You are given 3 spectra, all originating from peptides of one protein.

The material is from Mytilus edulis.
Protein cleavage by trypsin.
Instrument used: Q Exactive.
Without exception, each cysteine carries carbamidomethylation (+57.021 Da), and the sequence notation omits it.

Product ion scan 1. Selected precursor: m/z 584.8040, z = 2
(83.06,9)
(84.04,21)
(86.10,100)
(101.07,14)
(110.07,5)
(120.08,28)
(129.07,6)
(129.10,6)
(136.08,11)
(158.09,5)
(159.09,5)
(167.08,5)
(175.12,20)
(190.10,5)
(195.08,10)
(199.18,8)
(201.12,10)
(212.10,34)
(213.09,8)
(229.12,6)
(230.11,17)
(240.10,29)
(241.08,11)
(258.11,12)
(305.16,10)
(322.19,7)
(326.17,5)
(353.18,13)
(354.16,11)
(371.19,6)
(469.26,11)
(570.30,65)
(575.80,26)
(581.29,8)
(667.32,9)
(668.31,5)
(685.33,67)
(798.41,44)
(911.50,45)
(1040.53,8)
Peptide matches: {"QELLDTFFR": "confident, 99%"}
Peaks accounted for:
y1 +R: 175.12
y2 +F: 322.19
y3 +F: 469.26
y4 +T: 570.30
y5 +D: 685.33
y6 +L: 798.41
y7 +L: 911.50
y8 +E: 1040.53
b2 +QE: 258.11
b3 +L: 371.19
y1-NH3: 158.09
y2-NH3: 305.16
y5-H2O: 667.32
y5-NH3: 668.31
b2-H2O: 240.10
b2-NH3: 241.08
b3-H2O: 353.18
b3-NH3: 354.16
b5-H2O: 581.29
a1: 101.07
a2: 230.11
parent-H2O++: 575.80
internal LD-CO: 201.12
internal LD: 229.12
imm E-H2O: 84.04
imm L/I: 86.10
imm F: 120.08

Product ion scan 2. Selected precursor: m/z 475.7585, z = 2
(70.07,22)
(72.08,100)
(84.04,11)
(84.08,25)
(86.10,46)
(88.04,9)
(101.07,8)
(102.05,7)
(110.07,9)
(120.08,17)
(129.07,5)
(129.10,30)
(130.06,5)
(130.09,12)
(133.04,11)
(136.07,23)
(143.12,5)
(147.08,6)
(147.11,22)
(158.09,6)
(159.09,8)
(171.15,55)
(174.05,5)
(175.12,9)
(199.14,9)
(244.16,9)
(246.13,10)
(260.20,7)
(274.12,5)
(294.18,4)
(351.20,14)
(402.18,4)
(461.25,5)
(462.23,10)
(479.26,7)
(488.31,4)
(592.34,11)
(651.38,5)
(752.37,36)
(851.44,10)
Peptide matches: {"VVCLQGFK": "confident, 99%"}
Peaks accounted for:
y1 +K: 147.11
y2 +F: 294.18
y3 +G: 351.20
y4 +Q: 479.26
y5 +L: 592.34
y6 +C: 752.37
y7 +V: 851.44
b2 +VV: 199.14
y1-H2O: 129.10
y1-NH3: 130.09
y4-H2O: 461.25
y4-NH3: 462.23
a2: 171.15
internal CL-CO: 246.13
internal CL: 274.12
internal CLQ: 402.18
imm V: 72.08
imm Q-NH3: 84.04
imm K-NH3: 84.08
imm L/I: 86.10
imm Q: 101.07
imm F: 120.08
imm C(cam): 133.04

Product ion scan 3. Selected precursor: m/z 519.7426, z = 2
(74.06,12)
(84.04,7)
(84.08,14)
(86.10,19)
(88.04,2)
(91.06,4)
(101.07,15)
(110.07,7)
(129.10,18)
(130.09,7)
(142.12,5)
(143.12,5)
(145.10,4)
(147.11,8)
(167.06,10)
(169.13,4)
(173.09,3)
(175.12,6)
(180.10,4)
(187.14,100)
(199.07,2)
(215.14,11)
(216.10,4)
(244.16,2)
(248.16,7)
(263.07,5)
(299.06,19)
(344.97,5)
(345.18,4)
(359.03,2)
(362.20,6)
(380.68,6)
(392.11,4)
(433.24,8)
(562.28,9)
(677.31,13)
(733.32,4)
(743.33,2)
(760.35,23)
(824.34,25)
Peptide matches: {"TIM[+15.9949]DEANTK": "confident, 99%"}
Peaks accounted for:
y1 +K: 147.11
y2 +T: 248.16
y3 +N: 362.20
y4 +A: 433.24
y5 +E: 562.28
y6 +D: 677.31
y7 +M[+15.9949]: 824.34
b2 +TI: 215.14
y1-H2O: 129.10
y1-NH3: 130.09
y3-NH3: 345.18
y7-CH4SO: 760.35
a1: 74.06
a2: 187.14
internal NT: 216.10
internal M[+15.9949]D: 263.07
internal M[+15.9949]DE: 392.11
imm E-H2O: 84.04
imm K-NH3: 84.08
imm L/I: 86.10
imm D: 88.04

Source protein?
NAD(P)H oxidase (H2O2-forming) (MEDL_7909, A0A8S3QDP3).